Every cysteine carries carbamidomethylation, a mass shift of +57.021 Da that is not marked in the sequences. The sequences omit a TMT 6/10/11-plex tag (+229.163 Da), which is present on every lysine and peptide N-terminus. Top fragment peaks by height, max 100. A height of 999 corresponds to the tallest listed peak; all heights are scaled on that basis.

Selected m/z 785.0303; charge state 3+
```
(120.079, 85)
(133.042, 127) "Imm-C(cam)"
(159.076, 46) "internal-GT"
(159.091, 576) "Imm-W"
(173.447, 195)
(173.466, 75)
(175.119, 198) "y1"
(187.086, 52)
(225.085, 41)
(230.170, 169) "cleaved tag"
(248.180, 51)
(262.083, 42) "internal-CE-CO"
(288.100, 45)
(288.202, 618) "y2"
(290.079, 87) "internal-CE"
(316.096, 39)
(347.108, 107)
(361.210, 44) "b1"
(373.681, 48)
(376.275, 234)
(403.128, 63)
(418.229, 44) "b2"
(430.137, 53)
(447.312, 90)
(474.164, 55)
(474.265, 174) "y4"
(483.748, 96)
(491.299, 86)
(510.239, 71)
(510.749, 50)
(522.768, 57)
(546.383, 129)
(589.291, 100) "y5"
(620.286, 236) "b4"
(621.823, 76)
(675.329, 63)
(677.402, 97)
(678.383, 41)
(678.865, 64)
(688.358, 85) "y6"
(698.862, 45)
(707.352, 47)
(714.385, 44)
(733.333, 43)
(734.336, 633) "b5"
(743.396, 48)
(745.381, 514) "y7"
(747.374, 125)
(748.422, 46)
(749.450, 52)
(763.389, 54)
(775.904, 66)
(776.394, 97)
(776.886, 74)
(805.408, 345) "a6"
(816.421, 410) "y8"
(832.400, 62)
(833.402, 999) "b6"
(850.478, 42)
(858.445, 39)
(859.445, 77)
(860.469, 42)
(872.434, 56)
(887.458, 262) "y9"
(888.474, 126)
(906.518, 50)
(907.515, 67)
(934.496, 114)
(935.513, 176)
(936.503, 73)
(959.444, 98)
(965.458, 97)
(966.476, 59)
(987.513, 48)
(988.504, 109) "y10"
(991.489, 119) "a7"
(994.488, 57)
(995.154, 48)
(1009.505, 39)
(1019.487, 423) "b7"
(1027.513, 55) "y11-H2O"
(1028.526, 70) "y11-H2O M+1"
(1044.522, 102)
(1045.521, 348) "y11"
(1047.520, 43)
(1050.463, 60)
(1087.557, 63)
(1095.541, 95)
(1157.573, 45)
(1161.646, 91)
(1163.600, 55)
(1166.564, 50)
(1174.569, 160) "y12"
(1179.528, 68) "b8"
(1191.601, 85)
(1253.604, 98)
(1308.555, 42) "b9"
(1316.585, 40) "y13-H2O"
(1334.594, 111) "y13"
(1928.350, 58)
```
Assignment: MGSDNVWCEGTAAGVDADLR, secure
Chemical formula: C94[13C]4H154N27[15N]O35S2
Theoretical neutral mass: 2352.0677 Da
Share of listed intensity explained: 59%
Bond coverage: 17 of 19
Neutral mass: 2352.069 Da
Residues the ladder does not order: S3-D4, A17-D18
Probable co-eluting peptide: EGMQALQGFPSASAASVDK, charge 3, m/z 784.75; its peaks: y1 = 376.275 | y2 = 491.299 | b4 = 675.329 | y4 = 677.402 | b7 = 987.513 | b9 = 1191.601

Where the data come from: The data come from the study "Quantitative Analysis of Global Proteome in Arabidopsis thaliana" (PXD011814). The sample was prepared from Arabidopsis thaliana. Conditions of this sample: material: seedling. Enzyme: trypsin. Acquired on Q Exactive with HCD.